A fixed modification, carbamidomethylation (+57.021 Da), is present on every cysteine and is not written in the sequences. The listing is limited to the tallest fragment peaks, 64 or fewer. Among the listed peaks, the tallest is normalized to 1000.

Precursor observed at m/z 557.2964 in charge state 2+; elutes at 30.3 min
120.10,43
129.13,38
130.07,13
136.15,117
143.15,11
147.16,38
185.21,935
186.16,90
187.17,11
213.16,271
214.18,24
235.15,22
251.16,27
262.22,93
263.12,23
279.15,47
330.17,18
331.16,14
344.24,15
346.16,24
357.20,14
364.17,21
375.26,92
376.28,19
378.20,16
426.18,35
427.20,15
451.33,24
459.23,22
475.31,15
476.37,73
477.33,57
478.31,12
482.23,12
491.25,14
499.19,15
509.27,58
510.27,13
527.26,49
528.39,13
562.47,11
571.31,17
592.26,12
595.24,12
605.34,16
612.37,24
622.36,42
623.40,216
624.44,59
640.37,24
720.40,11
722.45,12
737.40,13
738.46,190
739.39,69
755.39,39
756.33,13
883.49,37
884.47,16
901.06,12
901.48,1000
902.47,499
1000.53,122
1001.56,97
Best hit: LVYDFTLDK
Reliability: 99%
PTMs: none
Formula: C53H80N10O16
Calculated mass: 1112.5754 Da
Share of listed intensity explained: 80%
Backbone bonds with an ion: 8 of 8
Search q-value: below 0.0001
From protein: LTD domain-containing protein (Nmar_0616, A9A383)
Location: 500-508
Protein's organism: Nitrosopumilus maritimus
Precursor neutral mass: 1112.578 Da
Explained peaks:
120.10,43 Imm-F
129.13,38 y1-H2O
130.07,13 ?
136.15,117 Imm-Y
143.15,11 ?
147.16,38 y1
185.21,935 a2
186.16,90 ?
187.17,11 ?
213.16,271 b2
214.18,24 ?
235.15,22 ?
251.16,27 ?
262.22,93 y2
263.12,23 ?
279.15,47 ?
330.17,18 ?
331.16,14 ?
344.24,15 ?
346.16,24 ?
357.20,14 ?
364.17,21 ?
375.26,92 y3
376.28,19 ?
378.20,16 ?
426.18,35 ?
427.20,15 ?
451.33,24 y7 2+
459.23,22 y4-NH3
475.31,15 ?
476.37,73 y4
477.33,57 ?
478.31,12 ?
482.23,12 ?
491.25,14 ?
499.19,15 ?
509.27,58 ?
510.27,13 ?
527.26,49 ?
528.39,13 ?
562.47,11 ?
571.31,17 ?
592.26,12 ?
595.24,12 ?
605.34,16 ?
612.37,24 ?
622.36,42 ?
623.40,216 y5
624.44,59 y5 iso1
640.37,24 ?
720.40,11 ?
722.45,12 ?
737.40,13 ?
738.46,190 y6
739.39,69 b6
755.39,39 ?
756.33,13 ?
883.49,37 y7-H2O
884.47,16 ?
901.06,12 ?
901.48,1000 y7
902.47,499 y7 iso1
1000.53,122 y8
1001.56,97 y8 iso1

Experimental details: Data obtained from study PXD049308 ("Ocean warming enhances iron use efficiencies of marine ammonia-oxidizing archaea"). This one is from Nitrosopumilus maritimus SCM1. Experimental condition: strain: SCM1; material: whole cells; medium: trace metal clean medium with 1 mM ammonia. Proteins were subjected to digestion with trypsin. Spectrometer: Orbitrap Fusion. MS2 resolution: low (0.5 m/z tolerance).